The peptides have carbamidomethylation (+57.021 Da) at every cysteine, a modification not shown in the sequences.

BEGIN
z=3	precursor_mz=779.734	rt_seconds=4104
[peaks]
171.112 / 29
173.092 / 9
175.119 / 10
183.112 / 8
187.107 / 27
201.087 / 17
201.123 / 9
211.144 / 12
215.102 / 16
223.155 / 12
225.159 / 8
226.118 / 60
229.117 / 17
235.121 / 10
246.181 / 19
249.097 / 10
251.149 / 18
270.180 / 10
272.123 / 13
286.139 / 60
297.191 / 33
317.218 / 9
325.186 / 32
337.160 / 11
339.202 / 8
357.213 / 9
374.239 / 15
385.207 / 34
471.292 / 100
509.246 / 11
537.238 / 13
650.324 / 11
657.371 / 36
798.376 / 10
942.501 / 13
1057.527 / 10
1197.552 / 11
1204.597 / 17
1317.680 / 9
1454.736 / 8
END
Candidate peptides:
#1 VGLDVAEAQHLFDGLDWPGAVK [0.99]
Modified residues: none; Formula: C107H161N27O32; Precursor neutral mass: 2336.180 Da; Residues the ladder does not order: V1-L3, V5-Q9, G14-D16, V21-K22
Fragment matches: 246.181 is y2; 317.218 is y3; 374.239 is y4; 471.292 is y5; 657.371 is y6; 942.501 is y9; 1057.527 is y10; 1204.597 is y11; 1317.680 is y12; 1454.736 is y13; 270.180 is b3; 385.207 is b4; 357.213 is y4-NH3; 226.118 is int(PGA); 272.123 is int(AEA); 286.139 is int(GLD); 325.186 is int(PGAV); 337.160 is int(AQH)

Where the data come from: The sample was digested using trypsin. MS/MS fragmentation: HCD.